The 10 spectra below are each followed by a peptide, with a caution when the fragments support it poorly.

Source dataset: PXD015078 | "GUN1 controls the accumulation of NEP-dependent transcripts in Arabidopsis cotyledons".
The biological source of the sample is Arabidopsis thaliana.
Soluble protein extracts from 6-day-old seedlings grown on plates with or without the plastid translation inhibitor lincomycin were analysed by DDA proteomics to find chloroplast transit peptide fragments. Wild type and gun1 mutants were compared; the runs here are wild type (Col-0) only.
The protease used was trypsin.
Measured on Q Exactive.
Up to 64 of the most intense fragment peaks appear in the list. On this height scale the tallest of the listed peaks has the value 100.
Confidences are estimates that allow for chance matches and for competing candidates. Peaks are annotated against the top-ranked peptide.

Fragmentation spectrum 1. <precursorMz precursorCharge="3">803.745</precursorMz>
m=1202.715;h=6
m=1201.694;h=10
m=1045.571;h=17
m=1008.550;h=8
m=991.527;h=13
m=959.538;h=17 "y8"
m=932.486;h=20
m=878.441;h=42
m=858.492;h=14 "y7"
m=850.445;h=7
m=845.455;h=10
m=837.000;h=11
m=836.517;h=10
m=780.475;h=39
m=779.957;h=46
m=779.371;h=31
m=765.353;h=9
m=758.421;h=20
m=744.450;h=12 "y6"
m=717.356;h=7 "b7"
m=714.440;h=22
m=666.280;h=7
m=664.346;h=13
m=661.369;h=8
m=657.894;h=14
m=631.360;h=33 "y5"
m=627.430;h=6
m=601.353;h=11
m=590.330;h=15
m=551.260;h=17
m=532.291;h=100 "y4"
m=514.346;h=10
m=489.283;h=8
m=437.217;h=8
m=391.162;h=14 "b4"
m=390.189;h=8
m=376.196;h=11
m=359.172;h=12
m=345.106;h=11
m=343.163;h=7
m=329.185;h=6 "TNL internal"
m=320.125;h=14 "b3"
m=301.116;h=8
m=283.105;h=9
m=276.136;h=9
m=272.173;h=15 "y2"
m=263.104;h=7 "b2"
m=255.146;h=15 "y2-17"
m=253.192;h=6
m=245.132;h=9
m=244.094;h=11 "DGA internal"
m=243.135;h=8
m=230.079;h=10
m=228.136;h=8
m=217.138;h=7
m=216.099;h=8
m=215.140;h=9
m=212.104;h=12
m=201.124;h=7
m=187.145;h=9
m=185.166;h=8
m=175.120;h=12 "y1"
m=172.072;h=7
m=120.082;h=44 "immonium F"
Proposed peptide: FDGAINVDITEFQTNLVPYPR
Confidence: near certain
Mods: none
Calculated mass: 2408.2012 Da
Matched intensity: 34%

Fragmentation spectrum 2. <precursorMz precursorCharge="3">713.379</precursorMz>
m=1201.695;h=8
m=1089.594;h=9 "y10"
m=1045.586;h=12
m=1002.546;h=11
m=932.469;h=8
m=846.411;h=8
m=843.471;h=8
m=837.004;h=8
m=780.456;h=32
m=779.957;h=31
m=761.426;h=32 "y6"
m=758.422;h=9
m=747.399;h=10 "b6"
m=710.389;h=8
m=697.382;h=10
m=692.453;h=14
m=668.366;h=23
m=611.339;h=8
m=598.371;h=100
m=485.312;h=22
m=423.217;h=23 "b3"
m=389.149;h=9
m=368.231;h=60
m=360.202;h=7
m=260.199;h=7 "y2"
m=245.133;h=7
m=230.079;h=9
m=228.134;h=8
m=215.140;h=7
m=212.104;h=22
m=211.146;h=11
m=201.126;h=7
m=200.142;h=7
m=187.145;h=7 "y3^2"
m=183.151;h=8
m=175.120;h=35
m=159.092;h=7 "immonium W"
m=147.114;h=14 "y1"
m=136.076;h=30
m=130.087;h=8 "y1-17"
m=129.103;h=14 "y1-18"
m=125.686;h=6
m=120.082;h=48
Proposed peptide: VWHPNISSQSGAIC[Carbamidomethyl]LDILK
Confidence: very likely
Mods: carbamidomethylation on C14
Calculated mass: 2137.0990 Da
Matched intensity: 18%

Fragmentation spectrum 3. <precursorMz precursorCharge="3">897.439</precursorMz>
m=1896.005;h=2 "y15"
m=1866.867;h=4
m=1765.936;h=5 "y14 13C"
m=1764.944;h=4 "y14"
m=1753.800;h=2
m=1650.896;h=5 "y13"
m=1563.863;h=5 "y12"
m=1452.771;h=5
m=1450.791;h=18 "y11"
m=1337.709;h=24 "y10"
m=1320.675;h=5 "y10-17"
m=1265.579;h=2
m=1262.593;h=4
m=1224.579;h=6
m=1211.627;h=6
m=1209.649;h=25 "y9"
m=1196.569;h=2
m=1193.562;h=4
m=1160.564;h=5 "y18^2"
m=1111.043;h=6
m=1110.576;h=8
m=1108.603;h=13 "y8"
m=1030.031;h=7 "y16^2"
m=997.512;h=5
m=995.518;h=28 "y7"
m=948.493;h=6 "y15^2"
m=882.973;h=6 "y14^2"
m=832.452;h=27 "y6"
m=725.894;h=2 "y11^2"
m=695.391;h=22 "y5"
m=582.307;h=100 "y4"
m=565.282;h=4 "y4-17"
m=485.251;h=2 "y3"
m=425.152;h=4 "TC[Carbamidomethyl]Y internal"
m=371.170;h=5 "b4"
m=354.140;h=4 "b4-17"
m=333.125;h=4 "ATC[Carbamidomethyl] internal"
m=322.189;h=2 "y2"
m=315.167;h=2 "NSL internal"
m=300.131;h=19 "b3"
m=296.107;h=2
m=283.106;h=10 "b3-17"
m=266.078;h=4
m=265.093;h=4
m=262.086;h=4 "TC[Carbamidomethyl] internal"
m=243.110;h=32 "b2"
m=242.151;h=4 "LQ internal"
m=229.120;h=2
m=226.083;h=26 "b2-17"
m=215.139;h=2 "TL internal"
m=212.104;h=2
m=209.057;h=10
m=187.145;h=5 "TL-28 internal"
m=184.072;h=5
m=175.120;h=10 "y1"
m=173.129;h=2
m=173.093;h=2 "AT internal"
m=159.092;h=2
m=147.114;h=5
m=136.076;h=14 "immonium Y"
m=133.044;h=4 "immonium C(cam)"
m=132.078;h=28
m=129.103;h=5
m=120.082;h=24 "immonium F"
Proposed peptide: NQGATC[Carbamidomethyl]YMNSLLQTLYHIPYFR
Confidence: near certain
Mods: carbamidomethylation on C6
Calculated mass: 2689.2781 Da
Matched intensity: 79%

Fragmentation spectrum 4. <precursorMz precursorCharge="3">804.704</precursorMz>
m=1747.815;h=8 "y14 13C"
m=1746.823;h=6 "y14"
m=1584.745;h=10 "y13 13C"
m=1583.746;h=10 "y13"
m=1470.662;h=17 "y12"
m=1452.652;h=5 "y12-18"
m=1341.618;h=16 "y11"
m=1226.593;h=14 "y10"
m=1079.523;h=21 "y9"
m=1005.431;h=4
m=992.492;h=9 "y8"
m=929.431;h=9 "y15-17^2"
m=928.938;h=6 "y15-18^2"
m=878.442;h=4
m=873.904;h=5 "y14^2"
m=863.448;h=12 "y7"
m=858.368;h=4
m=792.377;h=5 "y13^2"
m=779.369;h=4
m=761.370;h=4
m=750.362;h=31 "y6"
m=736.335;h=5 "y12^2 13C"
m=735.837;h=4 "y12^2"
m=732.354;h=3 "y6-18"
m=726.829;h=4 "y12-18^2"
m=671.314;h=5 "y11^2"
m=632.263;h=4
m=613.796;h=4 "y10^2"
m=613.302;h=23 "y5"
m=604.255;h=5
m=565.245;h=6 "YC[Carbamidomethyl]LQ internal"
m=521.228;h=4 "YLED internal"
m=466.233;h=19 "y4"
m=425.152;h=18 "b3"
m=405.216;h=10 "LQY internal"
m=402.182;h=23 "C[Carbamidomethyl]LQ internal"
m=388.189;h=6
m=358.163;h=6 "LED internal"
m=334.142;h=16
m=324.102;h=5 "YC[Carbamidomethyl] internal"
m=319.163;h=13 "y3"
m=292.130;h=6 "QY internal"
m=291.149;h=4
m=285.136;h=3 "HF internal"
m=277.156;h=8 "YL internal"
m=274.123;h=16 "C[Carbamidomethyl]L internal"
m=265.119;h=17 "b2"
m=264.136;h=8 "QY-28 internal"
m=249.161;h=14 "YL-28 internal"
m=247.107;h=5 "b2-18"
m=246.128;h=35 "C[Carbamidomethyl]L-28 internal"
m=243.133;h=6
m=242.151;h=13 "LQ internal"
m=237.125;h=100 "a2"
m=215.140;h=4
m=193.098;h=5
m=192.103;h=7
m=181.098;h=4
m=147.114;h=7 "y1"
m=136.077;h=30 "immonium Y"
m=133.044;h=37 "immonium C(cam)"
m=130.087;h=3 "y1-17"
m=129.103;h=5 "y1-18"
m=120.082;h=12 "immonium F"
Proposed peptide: TYC[Carbamidomethyl]LQYLEDFSEIHFFGDK
Confidence: near certain
Mods: carbamidomethylation on C3
Calculated mass: 2411.0780 Da
Matched intensity: 89%

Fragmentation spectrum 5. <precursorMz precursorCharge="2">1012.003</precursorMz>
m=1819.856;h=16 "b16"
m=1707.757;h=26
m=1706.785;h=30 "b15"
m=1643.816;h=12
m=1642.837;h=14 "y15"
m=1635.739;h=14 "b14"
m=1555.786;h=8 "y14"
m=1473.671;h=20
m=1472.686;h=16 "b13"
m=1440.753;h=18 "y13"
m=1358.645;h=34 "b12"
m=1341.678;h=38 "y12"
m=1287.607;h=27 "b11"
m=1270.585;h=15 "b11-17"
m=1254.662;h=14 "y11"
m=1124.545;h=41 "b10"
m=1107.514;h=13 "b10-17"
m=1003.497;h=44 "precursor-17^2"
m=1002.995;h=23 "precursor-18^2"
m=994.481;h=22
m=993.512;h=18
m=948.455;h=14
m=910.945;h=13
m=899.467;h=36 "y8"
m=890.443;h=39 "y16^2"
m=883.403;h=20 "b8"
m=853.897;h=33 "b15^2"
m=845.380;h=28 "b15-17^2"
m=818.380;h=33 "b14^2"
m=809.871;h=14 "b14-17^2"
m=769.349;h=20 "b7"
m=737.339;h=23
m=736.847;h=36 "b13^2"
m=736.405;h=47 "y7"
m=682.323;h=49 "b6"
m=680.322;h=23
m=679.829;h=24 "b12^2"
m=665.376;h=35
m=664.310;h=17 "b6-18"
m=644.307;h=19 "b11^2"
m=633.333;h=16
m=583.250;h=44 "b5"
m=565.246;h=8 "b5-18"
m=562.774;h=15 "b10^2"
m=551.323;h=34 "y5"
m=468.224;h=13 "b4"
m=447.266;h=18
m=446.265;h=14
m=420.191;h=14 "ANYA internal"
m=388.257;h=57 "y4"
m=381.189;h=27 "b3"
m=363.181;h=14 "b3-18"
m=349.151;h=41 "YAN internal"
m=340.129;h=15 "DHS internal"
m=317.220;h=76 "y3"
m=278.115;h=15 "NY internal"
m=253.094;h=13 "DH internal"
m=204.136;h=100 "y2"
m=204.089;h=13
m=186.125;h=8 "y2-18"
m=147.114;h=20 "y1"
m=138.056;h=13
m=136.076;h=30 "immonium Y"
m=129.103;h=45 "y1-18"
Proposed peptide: KDHSDVSNQLYANYAIGK
Confidence: near certain
Mods: none
Calculated mass: 2021.9807 Da
Matched intensity: 83%

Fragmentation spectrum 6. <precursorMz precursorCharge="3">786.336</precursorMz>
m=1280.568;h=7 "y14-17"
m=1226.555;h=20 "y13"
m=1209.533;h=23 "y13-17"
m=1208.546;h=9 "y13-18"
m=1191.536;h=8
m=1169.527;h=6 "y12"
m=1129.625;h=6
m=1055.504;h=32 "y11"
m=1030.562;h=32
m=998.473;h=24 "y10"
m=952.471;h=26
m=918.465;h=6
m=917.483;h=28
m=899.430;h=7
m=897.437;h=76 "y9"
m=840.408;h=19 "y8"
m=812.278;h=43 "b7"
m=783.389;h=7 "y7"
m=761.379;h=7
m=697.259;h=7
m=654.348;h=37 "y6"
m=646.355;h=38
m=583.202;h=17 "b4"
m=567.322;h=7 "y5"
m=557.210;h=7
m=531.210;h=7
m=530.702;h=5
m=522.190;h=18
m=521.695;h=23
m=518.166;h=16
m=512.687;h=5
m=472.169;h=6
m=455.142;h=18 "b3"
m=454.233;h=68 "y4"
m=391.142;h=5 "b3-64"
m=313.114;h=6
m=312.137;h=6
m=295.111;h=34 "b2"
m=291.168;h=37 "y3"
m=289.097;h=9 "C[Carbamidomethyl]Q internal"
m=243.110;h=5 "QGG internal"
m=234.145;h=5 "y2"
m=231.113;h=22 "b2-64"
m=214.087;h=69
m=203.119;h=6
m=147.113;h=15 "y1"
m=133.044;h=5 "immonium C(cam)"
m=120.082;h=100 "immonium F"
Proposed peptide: FM[Oxidation]C[Carbamidomethyl]QGGDFTAGNGTGGESIYGSK
Confidence: near certain
Mods: oxidation on M2 and carbamidomethylation on C3
Calculated mass: 2355.9736 Da
Matched intensity: 66%

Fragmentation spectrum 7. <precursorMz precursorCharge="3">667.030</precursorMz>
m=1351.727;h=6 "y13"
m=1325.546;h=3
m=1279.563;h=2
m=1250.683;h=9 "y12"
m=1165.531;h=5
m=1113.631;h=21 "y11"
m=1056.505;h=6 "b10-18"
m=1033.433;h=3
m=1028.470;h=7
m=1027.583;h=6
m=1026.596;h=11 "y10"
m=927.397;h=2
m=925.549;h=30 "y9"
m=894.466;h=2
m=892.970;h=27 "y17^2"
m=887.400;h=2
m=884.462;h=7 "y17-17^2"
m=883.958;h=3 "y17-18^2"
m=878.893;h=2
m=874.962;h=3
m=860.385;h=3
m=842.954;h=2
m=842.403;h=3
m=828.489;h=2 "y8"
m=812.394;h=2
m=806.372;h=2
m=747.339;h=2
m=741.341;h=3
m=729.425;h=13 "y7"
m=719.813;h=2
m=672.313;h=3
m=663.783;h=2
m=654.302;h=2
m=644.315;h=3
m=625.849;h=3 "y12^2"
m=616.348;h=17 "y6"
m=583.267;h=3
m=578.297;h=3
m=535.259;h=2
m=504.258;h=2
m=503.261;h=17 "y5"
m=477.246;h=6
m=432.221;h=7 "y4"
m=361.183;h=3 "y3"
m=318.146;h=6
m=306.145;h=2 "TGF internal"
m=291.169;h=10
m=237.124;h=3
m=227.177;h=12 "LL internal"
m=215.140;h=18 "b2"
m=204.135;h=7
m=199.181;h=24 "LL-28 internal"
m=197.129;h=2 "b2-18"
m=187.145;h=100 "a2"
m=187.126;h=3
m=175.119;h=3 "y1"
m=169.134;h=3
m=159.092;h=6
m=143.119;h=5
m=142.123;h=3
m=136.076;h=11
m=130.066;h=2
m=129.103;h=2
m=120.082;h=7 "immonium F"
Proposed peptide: TITGFQTHSTPVLLAAGER
Confidence: near certain
Mods: none
Calculated mass: 1998.0534 Da
Matched intensity: 71%

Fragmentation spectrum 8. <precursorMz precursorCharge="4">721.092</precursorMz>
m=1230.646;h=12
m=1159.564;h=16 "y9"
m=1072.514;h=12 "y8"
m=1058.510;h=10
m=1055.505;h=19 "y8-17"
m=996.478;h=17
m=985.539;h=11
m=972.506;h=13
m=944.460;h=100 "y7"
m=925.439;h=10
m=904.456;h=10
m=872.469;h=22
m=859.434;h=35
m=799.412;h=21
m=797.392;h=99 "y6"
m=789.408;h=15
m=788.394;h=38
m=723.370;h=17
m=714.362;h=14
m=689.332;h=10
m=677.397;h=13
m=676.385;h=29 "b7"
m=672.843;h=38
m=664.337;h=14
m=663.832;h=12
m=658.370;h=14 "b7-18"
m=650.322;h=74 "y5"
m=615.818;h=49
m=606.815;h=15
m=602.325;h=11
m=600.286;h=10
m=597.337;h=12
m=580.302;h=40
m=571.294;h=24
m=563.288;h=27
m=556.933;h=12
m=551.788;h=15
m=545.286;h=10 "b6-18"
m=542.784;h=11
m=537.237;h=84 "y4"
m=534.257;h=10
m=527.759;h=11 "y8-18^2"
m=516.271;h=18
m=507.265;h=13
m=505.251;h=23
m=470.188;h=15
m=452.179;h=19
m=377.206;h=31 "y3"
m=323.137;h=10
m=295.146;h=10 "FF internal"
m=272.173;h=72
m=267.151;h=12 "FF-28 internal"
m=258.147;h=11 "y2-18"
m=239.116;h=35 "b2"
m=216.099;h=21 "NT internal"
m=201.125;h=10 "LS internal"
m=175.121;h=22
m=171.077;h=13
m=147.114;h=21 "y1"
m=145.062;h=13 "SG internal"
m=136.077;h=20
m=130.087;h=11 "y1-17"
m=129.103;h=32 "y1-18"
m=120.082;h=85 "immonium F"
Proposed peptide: HTGPGILSM[Oxidation]ANSGPNTNGSQFFIC[Carbamidomethyl]TEK
Confidence: very likely
Mods: oxidation on M9 and carbamidomethylation on C24
Calculated mass: 2880.3171 Da
Matched intensity: 49%

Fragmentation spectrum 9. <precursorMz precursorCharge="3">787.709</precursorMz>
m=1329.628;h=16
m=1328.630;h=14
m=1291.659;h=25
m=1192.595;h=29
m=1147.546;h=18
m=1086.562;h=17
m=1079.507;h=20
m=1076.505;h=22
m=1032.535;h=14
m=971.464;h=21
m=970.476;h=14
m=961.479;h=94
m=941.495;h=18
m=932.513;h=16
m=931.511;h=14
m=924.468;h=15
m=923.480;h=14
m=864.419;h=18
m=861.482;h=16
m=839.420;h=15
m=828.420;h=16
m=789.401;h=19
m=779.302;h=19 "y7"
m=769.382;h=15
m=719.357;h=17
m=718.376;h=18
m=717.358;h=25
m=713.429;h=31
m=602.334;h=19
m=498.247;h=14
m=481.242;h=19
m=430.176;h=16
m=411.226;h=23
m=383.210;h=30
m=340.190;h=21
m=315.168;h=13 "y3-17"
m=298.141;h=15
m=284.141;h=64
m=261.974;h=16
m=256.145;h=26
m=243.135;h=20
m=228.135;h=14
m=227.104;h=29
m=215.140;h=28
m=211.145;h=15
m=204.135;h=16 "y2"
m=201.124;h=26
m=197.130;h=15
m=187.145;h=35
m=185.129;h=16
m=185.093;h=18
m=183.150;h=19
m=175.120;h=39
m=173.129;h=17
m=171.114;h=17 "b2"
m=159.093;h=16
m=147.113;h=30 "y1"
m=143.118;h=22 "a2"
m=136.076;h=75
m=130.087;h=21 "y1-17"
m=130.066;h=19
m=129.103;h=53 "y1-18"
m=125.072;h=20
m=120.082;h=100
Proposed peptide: AVEELGAGEILLNC[Carbamidomethyl]IDC[Carbamidomethyl]DGQGK
Confidence: toss-up

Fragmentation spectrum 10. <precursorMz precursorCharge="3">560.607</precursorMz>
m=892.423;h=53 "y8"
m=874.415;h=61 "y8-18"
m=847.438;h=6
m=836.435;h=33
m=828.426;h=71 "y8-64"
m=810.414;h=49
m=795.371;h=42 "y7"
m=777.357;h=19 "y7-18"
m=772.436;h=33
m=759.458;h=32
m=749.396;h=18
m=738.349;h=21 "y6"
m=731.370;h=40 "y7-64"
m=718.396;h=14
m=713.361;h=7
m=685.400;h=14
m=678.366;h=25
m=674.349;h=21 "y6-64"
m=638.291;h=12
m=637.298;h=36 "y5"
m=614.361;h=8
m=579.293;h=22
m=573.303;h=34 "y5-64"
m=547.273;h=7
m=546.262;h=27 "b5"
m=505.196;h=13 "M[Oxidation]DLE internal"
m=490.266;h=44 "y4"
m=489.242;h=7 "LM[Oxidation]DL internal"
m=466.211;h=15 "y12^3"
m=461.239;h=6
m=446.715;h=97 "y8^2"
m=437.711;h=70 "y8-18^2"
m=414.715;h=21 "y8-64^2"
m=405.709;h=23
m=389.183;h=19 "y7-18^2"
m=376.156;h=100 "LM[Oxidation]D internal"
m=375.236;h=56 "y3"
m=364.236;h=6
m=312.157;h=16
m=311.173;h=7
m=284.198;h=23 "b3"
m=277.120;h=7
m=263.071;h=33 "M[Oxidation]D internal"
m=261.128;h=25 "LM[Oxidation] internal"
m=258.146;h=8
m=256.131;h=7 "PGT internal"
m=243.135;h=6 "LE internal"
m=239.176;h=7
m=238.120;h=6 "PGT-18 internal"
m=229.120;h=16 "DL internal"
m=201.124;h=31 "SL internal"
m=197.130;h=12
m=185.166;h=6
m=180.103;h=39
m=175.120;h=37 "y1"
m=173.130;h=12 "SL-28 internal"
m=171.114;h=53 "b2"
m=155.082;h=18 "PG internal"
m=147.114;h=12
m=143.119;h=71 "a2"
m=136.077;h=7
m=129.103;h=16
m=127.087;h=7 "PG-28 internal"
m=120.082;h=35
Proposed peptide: AVLM[Oxidation]DLEPGTM[Oxidation]DSLR
Confidence: toss-up
Lower-ranked matches: AVLM[Oxidation]DLEPGTM[Oxidation]DSIR - toss-up